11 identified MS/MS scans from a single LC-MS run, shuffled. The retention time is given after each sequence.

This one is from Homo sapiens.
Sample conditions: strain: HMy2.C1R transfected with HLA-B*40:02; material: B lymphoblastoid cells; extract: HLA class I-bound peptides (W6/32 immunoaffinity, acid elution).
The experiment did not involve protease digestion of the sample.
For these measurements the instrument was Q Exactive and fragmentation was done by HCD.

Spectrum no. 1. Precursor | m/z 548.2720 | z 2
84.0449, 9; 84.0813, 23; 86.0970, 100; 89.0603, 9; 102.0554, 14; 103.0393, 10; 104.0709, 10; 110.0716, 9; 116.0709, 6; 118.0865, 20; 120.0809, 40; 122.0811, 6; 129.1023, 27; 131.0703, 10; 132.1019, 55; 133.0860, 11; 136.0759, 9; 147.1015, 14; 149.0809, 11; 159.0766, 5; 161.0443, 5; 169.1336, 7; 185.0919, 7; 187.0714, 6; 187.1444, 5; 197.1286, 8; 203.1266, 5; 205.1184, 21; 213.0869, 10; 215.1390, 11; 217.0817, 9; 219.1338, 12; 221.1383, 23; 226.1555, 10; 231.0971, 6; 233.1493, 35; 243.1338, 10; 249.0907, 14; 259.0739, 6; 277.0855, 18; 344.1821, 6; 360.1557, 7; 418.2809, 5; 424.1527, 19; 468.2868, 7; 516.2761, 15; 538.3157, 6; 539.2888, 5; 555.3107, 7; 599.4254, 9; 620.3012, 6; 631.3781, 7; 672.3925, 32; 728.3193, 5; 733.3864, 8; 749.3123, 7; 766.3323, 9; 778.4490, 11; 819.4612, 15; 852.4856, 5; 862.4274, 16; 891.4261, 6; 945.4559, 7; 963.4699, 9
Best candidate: M(ox)EFPKIESV
Match probability: 0.98
Competing matches: nothing close
Peak annotations: immonium E-H2O 84.04, immonium K-NH3 84.08, immonium L/I 86.10, immonium E 102.06, y1 118.09, immonium F 120.08, y2 205.12, b2-CH4SO 213.09, a2 249.09, b2-H2O 259.07, b2 277.09, b3-CH4SO 360.16, b3 424.15, parent-CH4SO++ 516.28, int. PKIES 555.31, y6 672.39, y7 819.46, b7 891.43
Eluted at 65.4 min

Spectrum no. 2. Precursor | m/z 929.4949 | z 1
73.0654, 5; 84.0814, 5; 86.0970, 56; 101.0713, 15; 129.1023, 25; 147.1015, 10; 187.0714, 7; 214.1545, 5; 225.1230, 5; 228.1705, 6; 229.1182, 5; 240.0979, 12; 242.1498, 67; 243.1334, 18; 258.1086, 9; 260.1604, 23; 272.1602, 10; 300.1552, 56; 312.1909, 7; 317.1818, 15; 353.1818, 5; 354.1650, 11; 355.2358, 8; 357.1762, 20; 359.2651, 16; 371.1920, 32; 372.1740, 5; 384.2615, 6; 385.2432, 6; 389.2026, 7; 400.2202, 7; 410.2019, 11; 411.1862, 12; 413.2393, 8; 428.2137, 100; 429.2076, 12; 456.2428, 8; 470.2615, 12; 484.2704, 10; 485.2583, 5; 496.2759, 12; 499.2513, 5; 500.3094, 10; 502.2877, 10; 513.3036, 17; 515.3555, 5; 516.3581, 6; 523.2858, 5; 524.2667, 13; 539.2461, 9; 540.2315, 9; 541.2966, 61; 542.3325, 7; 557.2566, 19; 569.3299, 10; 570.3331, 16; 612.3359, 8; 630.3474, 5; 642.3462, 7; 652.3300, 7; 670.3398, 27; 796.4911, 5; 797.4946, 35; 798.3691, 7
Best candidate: ADIQIEQL
Match probability: 0.90
Competing matches: nothing close
Peak annotations: immonium L/I 86.10, immonium Q 101.07, b2 187.07, int. IE-H2O 225.12, int. DI 229.12, int. EQ-H2O 240.10, y2-H2O 242.15, int. IE 243.13, int. EQ 258.11, y2 260.16, a3 272.16, b3 300.16, int. IQI 355.24, int. DIQ 357.18, y3-H2O 371.19, y3 389.20, a4 400.22, b4-H2O 410.20, b4-NH3 411.19, b4 428.21, int. DIQI 470.26, y4-NH3 485.26, int. QIEQ 499.25, y4 502.29, a5 513.30, b5-H2O 523.29, b5-NH3 524.27, b5 541.30, y5-H2O 612.34, y5 630.35, a6 642.35, b6-H2O 652.33, b6 670.34
Eluted at 74.4 min

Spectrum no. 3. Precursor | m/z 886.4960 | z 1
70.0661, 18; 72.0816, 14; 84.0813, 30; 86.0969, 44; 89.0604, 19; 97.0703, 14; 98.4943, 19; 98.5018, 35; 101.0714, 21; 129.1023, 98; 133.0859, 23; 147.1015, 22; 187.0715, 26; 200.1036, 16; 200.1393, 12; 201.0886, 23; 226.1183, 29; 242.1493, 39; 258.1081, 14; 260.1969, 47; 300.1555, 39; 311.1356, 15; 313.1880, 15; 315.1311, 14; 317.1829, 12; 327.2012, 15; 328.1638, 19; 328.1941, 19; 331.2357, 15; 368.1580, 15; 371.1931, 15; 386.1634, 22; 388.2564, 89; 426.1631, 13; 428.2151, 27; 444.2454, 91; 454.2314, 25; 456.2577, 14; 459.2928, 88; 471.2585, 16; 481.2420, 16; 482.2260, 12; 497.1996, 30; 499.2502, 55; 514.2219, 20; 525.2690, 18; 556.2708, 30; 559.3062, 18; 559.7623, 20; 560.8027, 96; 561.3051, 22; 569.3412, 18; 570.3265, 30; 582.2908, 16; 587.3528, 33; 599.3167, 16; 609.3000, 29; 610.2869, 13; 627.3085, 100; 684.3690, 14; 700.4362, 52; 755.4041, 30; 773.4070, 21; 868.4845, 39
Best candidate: GEIQAGAKL
Match probability: 0.99
Competing matches: nothing close
Peak annotations: immonium K-NH3 84.08, immonium L/I 86.10, immonium Q 101.07, b2 187.07, int. QA 200.10, int. AK 200.14, int. IQ 242.15, y2 260.20, b3 300.16, int. IQA 313.19, int. QAGA 328.16, y3 331.24, int. EIQ 371.19, y4 388.26, b4 428.22, y5 459.29, a5 471.26, b5-H2O 481.24, b5-NH3 482.23, b5 499.25, b6 556.27, y6-NH3 570.33, y6 587.35, a7 599.32, b7-H2O 609.30, b7-NH3 610.29, b7 627.31, y7 700.44, b8 755.40, parent-H2O 868.48
Eluted at 40.0 min

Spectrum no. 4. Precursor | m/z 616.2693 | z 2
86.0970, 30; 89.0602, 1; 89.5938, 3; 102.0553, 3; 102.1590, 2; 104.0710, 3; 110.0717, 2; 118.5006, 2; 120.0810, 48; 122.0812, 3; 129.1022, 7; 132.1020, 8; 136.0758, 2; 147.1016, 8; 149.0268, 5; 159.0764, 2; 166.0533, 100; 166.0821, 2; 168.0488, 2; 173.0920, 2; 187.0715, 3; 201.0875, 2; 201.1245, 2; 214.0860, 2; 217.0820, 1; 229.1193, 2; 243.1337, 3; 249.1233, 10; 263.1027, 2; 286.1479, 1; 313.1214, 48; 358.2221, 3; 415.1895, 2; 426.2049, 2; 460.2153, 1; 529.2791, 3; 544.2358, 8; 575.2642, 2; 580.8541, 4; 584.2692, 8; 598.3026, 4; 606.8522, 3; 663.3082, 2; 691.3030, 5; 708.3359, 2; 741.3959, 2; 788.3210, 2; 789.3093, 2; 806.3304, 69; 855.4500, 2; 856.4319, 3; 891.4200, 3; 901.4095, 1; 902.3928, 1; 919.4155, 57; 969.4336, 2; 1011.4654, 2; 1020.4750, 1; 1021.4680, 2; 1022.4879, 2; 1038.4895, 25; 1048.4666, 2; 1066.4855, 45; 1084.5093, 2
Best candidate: REEEFDLFM(ox)
Match probability: 0.99
Competing matches: nothing close
Peak annotations: immonium L/I 86.10, immonium E 102.06, immonium F 120.08, y1 166.05, int. DL-CO 201.12, int. DL 229.12, y2-CH4SO 249.12, int. FD 263.10, b2 286.15, y2 313.12, b3 415.19, y3 426.20, b7++ 460.22, b4 544.24, parent-CH4SO++ 584.27, a5 663.31, b5 691.30, b6-H2O 788.32, b6-NH3 789.31, b6 806.33, a7 891.42, b7-H2O 901.41, b7-NH3 902.39, b7 919.42, a8 1038.49, b8-H2O 1048.47, b8 1066.49
Eluted at 81.7 min

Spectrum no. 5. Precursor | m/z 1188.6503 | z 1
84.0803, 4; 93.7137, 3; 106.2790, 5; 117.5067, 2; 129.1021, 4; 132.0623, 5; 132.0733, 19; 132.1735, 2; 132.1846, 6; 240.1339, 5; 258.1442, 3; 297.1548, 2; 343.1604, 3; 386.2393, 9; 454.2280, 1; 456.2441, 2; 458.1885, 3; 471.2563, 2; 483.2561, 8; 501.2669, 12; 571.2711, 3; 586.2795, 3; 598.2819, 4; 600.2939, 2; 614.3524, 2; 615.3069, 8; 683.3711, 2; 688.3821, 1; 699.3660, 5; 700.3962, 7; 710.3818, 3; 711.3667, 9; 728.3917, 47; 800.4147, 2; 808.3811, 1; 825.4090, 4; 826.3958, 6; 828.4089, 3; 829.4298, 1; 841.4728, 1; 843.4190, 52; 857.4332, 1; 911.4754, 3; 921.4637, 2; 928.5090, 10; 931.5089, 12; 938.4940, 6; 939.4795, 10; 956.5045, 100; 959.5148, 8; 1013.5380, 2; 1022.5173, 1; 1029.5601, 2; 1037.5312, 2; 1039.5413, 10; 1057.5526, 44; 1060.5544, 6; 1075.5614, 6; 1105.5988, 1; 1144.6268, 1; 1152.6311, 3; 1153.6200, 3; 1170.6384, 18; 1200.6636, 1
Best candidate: KEKDNIDITL
Match probability: 0.99
Competing matches: nothing close
Peak annotations: immonium K-NH3 84.08, b2 258.14, int. DNI 343.16, b3 386.24, int. NIDI 456.24, int. DNID 458.19, int. KDNI 471.26, b4 501.27, b5-NH3 598.28, b5 615.31, y6 688.38, a6 700.40, b6-H2O 710.38, b6-NH3 711.37, b6 728.39, b7-H2O 825.41, b7-NH3 826.40, b7 843.42, a8 928.51, y8 931.51, b8-H2O 938.49, b8-NH3 939.48, b8 956.50, a9 1029.56, b9-H2O 1039.54, b9 1057.55, y9 1060.55, parent-H2O 1170.64
Eluted at 56.6 min

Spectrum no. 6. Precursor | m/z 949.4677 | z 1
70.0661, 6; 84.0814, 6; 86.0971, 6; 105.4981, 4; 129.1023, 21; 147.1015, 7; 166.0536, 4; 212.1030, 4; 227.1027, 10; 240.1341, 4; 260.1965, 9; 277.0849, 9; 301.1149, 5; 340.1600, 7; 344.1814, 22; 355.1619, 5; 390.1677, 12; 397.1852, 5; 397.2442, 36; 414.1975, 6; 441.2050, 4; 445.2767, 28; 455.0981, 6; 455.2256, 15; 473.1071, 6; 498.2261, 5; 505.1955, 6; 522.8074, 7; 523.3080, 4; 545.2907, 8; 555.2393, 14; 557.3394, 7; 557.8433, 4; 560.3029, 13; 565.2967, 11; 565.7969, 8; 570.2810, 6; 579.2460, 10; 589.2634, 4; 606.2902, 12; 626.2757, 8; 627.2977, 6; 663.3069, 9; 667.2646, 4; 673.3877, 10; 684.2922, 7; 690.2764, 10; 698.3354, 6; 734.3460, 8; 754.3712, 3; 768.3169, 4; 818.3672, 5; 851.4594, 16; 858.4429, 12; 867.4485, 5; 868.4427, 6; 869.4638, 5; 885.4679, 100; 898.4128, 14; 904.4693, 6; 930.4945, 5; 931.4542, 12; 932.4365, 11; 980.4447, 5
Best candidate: M(ox)EIDGQKL
Match probability: 0.99
Competing matches: nothing close
Peak annotations: immonium K-NH3 84.08, immonium L/I 86.10, y2 260.20, b2 277.08, int. DGQ 301.11, b3 390.17, int. IDGQ 414.20, y4 445.28, b4 505.20, y5 560.30, b6-CH4SO 626.28, y6 673.39, b6 690.28, b7-CH4SO 754.37, b7 818.37, parent-CH4SO 885.47, parent-H2O 931.45, parent-NH3 932.44
Eluted at 41.7 min

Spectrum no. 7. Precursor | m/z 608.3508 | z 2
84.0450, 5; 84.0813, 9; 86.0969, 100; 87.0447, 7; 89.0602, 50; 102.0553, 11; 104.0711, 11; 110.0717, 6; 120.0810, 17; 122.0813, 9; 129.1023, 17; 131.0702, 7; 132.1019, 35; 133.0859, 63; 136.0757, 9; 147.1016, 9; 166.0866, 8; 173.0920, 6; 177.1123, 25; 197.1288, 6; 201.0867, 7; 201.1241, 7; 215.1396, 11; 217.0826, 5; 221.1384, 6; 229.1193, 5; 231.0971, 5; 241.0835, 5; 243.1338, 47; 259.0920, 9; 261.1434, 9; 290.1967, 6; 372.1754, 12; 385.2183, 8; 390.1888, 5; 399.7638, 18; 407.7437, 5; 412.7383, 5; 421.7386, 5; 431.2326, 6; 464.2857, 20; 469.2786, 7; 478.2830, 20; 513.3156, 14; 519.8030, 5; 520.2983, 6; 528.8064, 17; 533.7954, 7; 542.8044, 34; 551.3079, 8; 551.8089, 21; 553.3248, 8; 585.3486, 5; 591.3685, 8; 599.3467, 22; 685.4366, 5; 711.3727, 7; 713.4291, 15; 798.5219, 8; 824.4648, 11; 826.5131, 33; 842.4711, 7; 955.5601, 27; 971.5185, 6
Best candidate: REVKSLLEEL
Match probability: 0.99
Competing matches: nothing close
Peak annotations: immonium E-H2O 84.05, immonium K-NH3 84.08, immonium L/I 86.10, immonium E 102.06, y1 132.10, int. SL 201.12, int. EV 229.12, int. EE-CO 231.10, int. EE-H2O 241.08, y2-H2O 243.13, int. EE 259.09, y2 261.14, y3-H2O 372.18, b3 385.22, y3 390.19, b8-H2O++ 469.28, b8++ 478.28, b4 513.32, b9-H2O++ 533.80, b9++ 542.80, parent-H2O++ 599.35, a6 685.44, b6 713.43, a7 798.52, b7 826.51, b8 955.56
Eluted at 75.9 min

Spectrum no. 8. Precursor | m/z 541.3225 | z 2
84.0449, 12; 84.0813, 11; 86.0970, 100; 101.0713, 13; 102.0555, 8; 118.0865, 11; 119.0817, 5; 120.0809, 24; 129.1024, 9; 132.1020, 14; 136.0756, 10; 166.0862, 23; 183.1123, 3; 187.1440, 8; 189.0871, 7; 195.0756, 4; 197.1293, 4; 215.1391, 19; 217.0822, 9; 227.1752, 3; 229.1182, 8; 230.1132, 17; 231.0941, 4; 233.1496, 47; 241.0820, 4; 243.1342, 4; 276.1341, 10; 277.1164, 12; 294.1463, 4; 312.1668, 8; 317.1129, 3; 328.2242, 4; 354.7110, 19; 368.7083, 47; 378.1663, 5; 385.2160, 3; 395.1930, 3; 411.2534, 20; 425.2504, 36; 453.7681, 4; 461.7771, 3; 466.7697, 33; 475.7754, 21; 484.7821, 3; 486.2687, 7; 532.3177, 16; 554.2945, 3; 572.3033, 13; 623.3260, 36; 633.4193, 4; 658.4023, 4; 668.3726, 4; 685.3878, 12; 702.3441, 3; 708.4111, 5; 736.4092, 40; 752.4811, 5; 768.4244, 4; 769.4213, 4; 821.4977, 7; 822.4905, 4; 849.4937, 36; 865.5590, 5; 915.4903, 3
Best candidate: SEIRHLLTL
Match probability: 0.99
Competing matches: nothing close
Peak annotations: immonium E-H2O 84.04, immonium L/I 86.10, immonium E 102.06, y1 132.10, a2 189.09, y2-H2O 215.14, b2 217.08, int. LL 227.18, y2 233.15, int. EI 243.13, b5++ 312.17, y3-H2O 328.22, b6++ 368.71, b7++ 425.25, b8-H2O++ 466.77, b8++ 475.78, b4 486.27, parent-H2O++ 532.32, b5 623.33, a6 708.41, b6 736.41, y6 752.48, a7 821.50, b7 849.49, y7 865.56
Eluted at 68.2 min

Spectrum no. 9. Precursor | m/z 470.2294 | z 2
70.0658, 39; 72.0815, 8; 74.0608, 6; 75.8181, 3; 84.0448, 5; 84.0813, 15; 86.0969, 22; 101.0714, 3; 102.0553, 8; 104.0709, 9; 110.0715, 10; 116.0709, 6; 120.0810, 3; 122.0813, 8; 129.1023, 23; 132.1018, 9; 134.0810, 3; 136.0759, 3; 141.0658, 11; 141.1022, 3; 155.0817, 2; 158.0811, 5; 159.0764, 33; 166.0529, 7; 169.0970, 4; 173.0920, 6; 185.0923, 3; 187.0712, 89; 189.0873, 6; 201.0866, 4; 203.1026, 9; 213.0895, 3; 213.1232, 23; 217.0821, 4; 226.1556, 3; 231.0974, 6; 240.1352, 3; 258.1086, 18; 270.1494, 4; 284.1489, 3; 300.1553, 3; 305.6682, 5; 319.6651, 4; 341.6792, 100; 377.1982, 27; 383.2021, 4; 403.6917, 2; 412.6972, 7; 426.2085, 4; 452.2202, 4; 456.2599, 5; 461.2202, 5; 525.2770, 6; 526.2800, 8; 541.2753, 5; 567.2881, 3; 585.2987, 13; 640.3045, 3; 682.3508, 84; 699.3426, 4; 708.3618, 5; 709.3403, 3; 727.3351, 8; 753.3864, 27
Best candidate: GEAPERSPP
Match probability: 0.99
Competing matches: nothing close
Peak annotations: immonium P 70.07, immonium E-H2O 84.04, immonium E 102.06, y1 116.07, int. AP-CO 141.10, a2 159.08, int. AP 169.10, int. EA-CO 173.09, int. SP 185.09, b2 187.07, int. EA 201.09, y2 213.12, b3 258.11, y5-H2O++ 284.15, y3 300.16, y6++ 341.68, y7++ 377.20, int. PER 383.20, b8-H2O++ 403.69, b8++ 412.70, y4 456.26, parent-H2O++ 461.22, y5-H2O 567.29, y5 585.30, b6 640.30, y6 682.35, a7 699.34, b7 727.34, y7 753.39
Eluted at 22.5 min

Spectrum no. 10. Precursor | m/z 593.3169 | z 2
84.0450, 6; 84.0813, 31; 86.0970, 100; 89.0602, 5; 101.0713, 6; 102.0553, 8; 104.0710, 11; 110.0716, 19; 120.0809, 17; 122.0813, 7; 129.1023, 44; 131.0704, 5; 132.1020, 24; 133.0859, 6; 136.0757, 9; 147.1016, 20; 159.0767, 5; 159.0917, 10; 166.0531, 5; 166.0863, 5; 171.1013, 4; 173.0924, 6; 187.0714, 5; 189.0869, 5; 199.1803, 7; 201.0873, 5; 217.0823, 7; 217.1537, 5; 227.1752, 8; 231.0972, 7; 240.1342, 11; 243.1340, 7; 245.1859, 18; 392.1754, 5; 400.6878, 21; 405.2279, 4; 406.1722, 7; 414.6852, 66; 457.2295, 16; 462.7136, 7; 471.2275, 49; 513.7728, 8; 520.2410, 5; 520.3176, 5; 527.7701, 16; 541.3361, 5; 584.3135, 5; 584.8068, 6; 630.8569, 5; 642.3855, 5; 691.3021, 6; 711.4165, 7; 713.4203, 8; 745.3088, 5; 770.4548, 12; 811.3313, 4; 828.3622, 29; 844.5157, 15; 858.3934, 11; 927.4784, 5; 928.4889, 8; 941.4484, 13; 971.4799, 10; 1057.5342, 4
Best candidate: KEFDNGHLLL
Match probability: 0.99
Competing matches: nothing close
Peak annotations: immonium E-H2O 84.05, immonium K-NH3 84.08, immonium L/I 86.10, immonium E 102.06, immonium H 110.07, immonium F 120.08, y1 132.10, y2-H2O 227.18, b2-H2O 240.13, y2 245.19, b7-NH3++ 406.17, b7++ 414.69, b8-NH3++ 462.71, b8++ 471.23, b4 520.24, b9++ 527.77, parent-H2O++ 584.31, parent-NH3++ 584.81, b6 691.30, b7-NH3 811.33, b7 828.36, y8 928.49, b8 941.45, y9 1057.53
Eluted at 64.0 min

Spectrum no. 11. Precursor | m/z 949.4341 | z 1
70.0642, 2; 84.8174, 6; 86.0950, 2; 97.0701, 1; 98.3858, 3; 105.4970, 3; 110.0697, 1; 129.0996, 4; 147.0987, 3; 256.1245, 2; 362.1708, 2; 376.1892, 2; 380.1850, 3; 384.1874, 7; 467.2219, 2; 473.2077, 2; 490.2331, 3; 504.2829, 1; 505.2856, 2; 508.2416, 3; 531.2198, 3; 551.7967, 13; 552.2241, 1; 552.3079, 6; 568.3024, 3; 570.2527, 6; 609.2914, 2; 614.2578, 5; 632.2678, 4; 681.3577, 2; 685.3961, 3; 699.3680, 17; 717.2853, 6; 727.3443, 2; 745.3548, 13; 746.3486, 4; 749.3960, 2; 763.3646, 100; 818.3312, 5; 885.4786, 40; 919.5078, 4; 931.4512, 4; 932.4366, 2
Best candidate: GEPGTQM(ox)TL
Match probability: 0.99
Competing matches: nothing close
Peak annotations: immonium P 70.06, immonium L/I 86.10, y3-H2O 362.17, y3 380.19, int. PGTQ 384.19, y4-H2O 490.23, y4 508.24, int. PGTQM(ox) 531.22, b6 570.25, y5 609.29, int. PGTQM(ox)T 632.27, y7-CH4SO 699.37, b7 717.29, y7-H2O 745.35, y7 763.36, b8 818.33
Eluted at 39.1 min